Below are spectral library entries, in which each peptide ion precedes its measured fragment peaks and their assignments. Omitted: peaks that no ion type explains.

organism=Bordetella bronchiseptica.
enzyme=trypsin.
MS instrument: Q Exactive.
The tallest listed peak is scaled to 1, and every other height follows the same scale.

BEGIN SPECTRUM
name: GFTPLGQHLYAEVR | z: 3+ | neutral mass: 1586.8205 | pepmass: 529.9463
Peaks
> 101.07 [0.05] <immonium Q>
> 110.07 [0.57] <immonium H>
> 120.08 [1.00] <immonium F>
> 136.08 [0.19] <immonium Y>
> 143.12 [0.04] <int(LG-CO)>
> 158.09 [0.11] <y1-NH3>
> 171.11 [0.11] <int(LG)>
> 175.12 [0.42] <y1>
> 177.10 [1.00] <a2>
> 181.10 [0.09] <int(TP-H2O)>
> 183.15 [0.32] <int(PL-CO)>
> 186.09 [0.06] <int(GQ)>
> 199.11 [0.04] <int(TP)>
> 205.10 [0.42] <b2>
> 207.11 [0.05] <int(YA-CO)>
> 211.14 [0.10] <int(PL)>
> 223.16 [0.06] <int(HL-CO)>
> 235.11 [0.04] <int(YA)>
> 249.12 [0.06] <int(FT)>
> 249.16 [0.05] <int(LY-CO)>
> 251.15 [0.07] <int(HL)>
> 257.16 [0.04] <y2-NH3>
> 268.16 [0.08] <int(PLG)>
> 274.19 [0.49] <y2>
> 277.15 [0.03] <int(LY)>
> 306.14 [0.07] <b3>
> 323.15 [0.08] <int(GQH)>
> 364.15 [0.03] <int(YAE)>
> 367.20 [0.06] <y6-NH3++>
> 396.22 [0.08] <int(PLGQ)>
> 403.23 [0.05] <y3>
> 436.23 [0.10] <int(LGQH)>
> 474.27 [0.20] <y4>
> 533.28 [0.11] <int(PLGQH)>
> 593.32 [0.03] <y10++>
> 593.82 [0.03] <y10++ iso1>
> 637.33 [0.56] <y5>
> 641.85 [0.03] <y11++>
> 642.35 [0.04] <y11++ iso1>
> 646.37 [0.04] <int(PLGQHL)>
> 683.35 [0.05] <b7-H2O>
> 750.41 [0.39] <y6>
> 887.47 [0.25] <y7>
> 1072.55 [0.14] <y9>
END SPECTRUM
Conf.: 99%

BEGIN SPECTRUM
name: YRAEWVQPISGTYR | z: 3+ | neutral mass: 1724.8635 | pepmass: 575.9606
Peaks
> 101.07 [0.48] <immonium Q>
> 102.06 [0.10] <immonium E>
> 112.09 [0.10] <immonium R-NH3>
> 136.08 [0.73] <immonium Y>
> 158.09 [0.24] <y1-NH3>
> 159.09 [0.35] <immonium W>
> 175.12 [0.75] <y1>
> 303.14 [0.14] <b2-NH3>
> 492.25 [0.11] <a4>
> 496.25 [0.15] <y4>
> 520.25 [0.47] <b4>
> 583.28 [0.65] <y5>
> 678.34 [0.18] <a5>
> 696.37 [0.25] <y6>
> 706.33 [0.59] <b5>
> 775.40 [0.14] <y7-H2O>
> 777.40 [0.34] <a6>
> 793.42 [1.00] <y7>
> 805.40 [0.39] <b6>
> 905.46 [0.15] <a7>
> 933.45 [0.26] <b7>
END SPECTRUM
Conf.: 99%